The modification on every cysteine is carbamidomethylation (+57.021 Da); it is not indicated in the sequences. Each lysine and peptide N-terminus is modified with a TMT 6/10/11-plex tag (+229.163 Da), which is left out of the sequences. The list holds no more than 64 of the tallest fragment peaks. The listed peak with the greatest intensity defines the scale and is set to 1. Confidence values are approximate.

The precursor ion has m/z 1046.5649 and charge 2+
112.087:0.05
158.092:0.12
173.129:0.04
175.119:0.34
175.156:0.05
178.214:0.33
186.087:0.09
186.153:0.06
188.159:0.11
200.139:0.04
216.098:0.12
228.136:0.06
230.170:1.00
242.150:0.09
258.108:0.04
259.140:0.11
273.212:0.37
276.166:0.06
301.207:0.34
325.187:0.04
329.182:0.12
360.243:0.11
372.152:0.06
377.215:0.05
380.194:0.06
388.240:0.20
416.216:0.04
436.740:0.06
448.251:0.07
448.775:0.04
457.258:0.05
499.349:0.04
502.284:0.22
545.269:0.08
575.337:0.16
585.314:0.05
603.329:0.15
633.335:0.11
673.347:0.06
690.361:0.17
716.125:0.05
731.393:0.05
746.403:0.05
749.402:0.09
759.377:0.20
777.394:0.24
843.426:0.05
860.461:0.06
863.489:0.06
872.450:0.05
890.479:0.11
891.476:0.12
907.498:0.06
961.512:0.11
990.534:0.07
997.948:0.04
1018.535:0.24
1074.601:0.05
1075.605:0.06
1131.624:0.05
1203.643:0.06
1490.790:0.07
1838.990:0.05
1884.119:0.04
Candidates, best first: {"ASNTSSLQITNIANATTR": "99%"}
PTMs: only the fixed ones
Monoisotopic mass: 2091.1123 Da
Mass error: +1.4 ppm
Matched intensity: 77%
From protein: Hydroxyacyl-coenzyme A dehydrogenase, mitochondrial (Hadh, Q61425)
Location: 145-162
Species: Mus musculus
Precursor neutral mass: 2091.115 Da
Stretches of unproven order: N11-I12, A13-N14
Assignments: y1 +R at 175.12 | y2 +T at 276.17 | y3 +T at 377.22 | y4 +A at 448.25 | y6 +AN at 633.34 | y8 +NI at 860.46 | y9 +T at 961.51 | y10 +I at 1074.60 | b1 +A at 301.21 | b2 +S at 388.24 | b3 +N at 502.28 | b4 +T at 603.33 | b5 +S at 690.36 | b6 +S at 777.39 | b7 +L at 890.48 | b8 +Q at 1018.54 | b9 +I at 1131.62 | y1-NH3 at 158.09 | y2-NH3 at 259.14 | y5-NH3 at 545.27 | y8-NH3 at 843.43 | b4-H2O at 585.31 | b6-H2O at 759.38 | a1 at 273.21 | a2 at 360.24 | a4 at 575.34 | a6 at 749.40 | internal AN at 186.09 | internal NI-CO at 200.14 | internal NT at 216.10 | internal NI at 228.14 | internal LQ at 242.15 | internal SLQ at 329.18 | internal SSLQ at 416.22 | imm. R-NH3 at 112.09 | cleaved tag at 230.17 | b7 isotope at 891.48 | y10 isotope at 1075.61

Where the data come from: Material from Mus musculus was analysed. Whole muscle lysed, acto-myosin removed by precipitation, trypsin digest, isobaric TMT labelling, pooled and fractionated by high pH reverse phase; nano UPLC C18 on Orbitrap with HCD and EThcD fragmentation. Experimental condition: run type: fraction series; material: soleus muscle. The enzyme used for digestion was trypsin. Run on LTQ Orbitrap Elite, fragmented with HCD.